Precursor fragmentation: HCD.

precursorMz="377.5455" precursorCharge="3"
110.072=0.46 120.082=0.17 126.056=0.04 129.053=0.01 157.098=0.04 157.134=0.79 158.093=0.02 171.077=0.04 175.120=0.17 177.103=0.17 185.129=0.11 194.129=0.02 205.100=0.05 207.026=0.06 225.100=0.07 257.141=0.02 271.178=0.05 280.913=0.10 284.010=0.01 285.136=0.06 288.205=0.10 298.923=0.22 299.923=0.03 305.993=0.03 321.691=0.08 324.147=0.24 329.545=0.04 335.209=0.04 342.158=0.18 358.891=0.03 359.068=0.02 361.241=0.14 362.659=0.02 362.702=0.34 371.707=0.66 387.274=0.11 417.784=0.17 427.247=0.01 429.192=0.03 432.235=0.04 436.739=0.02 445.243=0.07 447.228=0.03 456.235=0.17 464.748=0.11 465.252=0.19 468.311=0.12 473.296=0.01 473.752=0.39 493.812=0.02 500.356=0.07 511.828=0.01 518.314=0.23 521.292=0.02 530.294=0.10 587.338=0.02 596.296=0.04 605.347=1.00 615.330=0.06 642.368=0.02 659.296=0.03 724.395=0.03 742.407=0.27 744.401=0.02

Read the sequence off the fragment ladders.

The 3+ precursor at m/z 377.5455 corresponds to a neutral mass of 1129.615 Da.

Series: y; read from: C-terminus; start: water plus a proton (19.018):
y1 175.120: +156.102 = R
y2 288.205: +113.085 = L/I
y3 387.274: +99.069 = V
y4 518.314: +131.040 = M
y5 605.347: +87.033 = S
y6 742.407: +137.060 = H
Remainder from the last y ion to MH+: 388.21 = an unassigned stretch

These singly charged ions give only part of the sequence: <gap 388.21>HSMVLR. Any L could be I.

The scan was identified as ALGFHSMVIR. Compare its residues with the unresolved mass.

Gap 388.21 -> ALGF (388.211)
The peptide's calculated mass is 1129.607 Da.

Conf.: confident
Peak annotations:
110.072 → H immonium
120.082 → F immonium
157.134 → a2
158.093 → y1-NH3
175.120 → y1
177.103 → int GF-CO
185.129 → b2
205.100 → int GF
225.100 → int HS
257.141 → int FH-CO
271.178 → y2-NH3
285.136 → int FH
288.205 → y2
342.158 → int GFH
362.702 → y6-H2O^2+
371.707 → y6^2+
387.274 → y3
429.192 → int GFHS
445.243 → y7^2+
464.748 → y8-H2O^2+
473.752 → y8^2+
518.314 → y4
521.292 → y9-H2O^2+
530.294 → y9^2+
587.338 → y5-H2O
605.347 → y5
724.395 → y6-H2O
742.407 → y6